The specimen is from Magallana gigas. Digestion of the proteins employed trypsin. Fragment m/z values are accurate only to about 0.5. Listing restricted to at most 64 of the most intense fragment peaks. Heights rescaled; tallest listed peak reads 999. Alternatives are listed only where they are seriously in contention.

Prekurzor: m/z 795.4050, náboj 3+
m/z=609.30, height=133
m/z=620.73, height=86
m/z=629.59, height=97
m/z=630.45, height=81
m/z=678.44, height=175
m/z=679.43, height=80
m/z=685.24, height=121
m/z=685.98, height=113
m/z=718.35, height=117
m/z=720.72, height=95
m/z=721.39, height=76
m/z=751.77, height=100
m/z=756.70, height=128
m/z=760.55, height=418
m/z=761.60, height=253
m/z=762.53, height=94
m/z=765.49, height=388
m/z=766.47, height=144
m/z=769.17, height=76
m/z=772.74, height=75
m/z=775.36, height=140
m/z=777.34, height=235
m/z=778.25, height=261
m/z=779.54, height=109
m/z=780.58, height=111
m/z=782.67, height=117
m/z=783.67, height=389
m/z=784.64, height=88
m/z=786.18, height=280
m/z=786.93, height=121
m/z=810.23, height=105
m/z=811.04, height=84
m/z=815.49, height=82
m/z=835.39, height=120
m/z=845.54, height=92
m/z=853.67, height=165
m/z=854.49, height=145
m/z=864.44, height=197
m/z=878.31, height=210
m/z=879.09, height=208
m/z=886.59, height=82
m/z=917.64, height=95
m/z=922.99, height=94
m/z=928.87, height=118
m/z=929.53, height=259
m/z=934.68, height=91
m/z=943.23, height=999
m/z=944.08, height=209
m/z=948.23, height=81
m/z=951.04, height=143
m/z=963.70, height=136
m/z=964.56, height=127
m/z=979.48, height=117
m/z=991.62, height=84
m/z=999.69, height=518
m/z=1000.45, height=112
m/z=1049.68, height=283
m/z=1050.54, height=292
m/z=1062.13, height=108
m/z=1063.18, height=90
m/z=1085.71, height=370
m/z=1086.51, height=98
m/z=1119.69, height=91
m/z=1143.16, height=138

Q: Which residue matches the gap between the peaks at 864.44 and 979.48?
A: With a residue mass of 115.03, aspartate (D) matches the gap of 115.04.

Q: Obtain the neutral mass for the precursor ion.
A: Mass (neutral) 2383.193 Da, computed as (m/z − 1.00728) × 3.

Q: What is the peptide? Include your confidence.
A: {"VDATIESDLASRFDVSGYPTLK": 0.99}

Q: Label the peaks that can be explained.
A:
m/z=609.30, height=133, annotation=unassigned
m/z=620.73, height=86, annotation=unassigned
m/z=629.59, height=97, annotation=unassigned
m/z=630.45, height=81, annotation=unassigned
m/z=678.44, height=175, annotation=y6
m/z=679.43, height=80, annotation=y6 isotope
m/z=685.24, height=121, annotation=unassigned
m/z=685.98, height=113, annotation=unassigned
m/z=718.35, height=117, annotation=unassigned
m/z=720.72, height=95, annotation=unassigned
m/z=721.39, height=76, annotation=unassigned
m/z=751.77, height=100, annotation=unassigned
m/z=756.70, height=128, annotation=unassigned
m/z=760.55, height=418, annotation=b14++
m/z=761.60, height=253, annotation=unassigned
m/z=762.53, height=94, annotation=unassigned
m/z=765.49, height=388, annotation=y7
m/z=766.47, height=144, annotation=y7 isotope
m/z=769.17, height=76, annotation=unassigned
m/z=772.74, height=75, annotation=unassigned
m/z=775.36, height=140, annotation=unassigned
m/z=777.34, height=235, annotation=y14++
m/z=778.25, height=261, annotation=unassigned
m/z=779.54, height=109, annotation=unassigned
m/z=780.58, height=111, annotation=unassigned
m/z=782.67, height=117, annotation=unassigned
m/z=783.67, height=389, annotation=unassigned
m/z=784.64, height=88, annotation=unassigned
m/z=786.18, height=280, annotation=unassigned
m/z=786.93, height=121, annotation=unassigned
m/z=810.23, height=105, annotation=unassigned
m/z=811.04, height=84, annotation=unassigned
m/z=815.49, height=82, annotation=unassigned
m/z=835.39, height=120, annotation=unassigned
m/z=845.54, height=92, annotation=unassigned
m/z=853.67, height=165, annotation=unassigned
m/z=854.49, height=145, annotation=unassigned
m/z=864.44, height=197, annotation=y8
m/z=878.31, height=210, annotation=unassigned
m/z=879.09, height=208, annotation=unassigned
m/z=886.59, height=82, annotation=unassigned
m/z=917.64, height=95, annotation=unassigned
m/z=922.99, height=94, annotation=unassigned
m/z=928.87, height=118, annotation=unassigned
m/z=929.53, height=259, annotation=unassigned
m/z=934.68, height=91, annotation=unassigned
m/z=943.23, height=999, annotation=y17++
m/z=944.08, height=209, annotation=unassigned
m/z=948.23, height=81, annotation=unassigned
m/z=951.04, height=143, annotation=unassigned
m/z=963.70, height=136, annotation=unassigned
m/z=964.56, height=127, annotation=unassigned
m/z=979.48, height=117, annotation=y9
m/z=991.62, height=84, annotation=unassigned
m/z=999.69, height=518, annotation=y18++
m/z=1000.45, height=112, annotation=unassigned
m/z=1049.68, height=283, annotation=unassigned
m/z=1050.54, height=292, annotation=unassigned
m/z=1062.13, height=108, annotation=unassigned
m/z=1063.18, height=90, annotation=unassigned
m/z=1085.71, height=370, annotation=y20++
m/z=1086.51, height=98, annotation=unassigned
m/z=1119.69, height=91, annotation=b21++
m/z=1143.16, height=138, annotation=y21++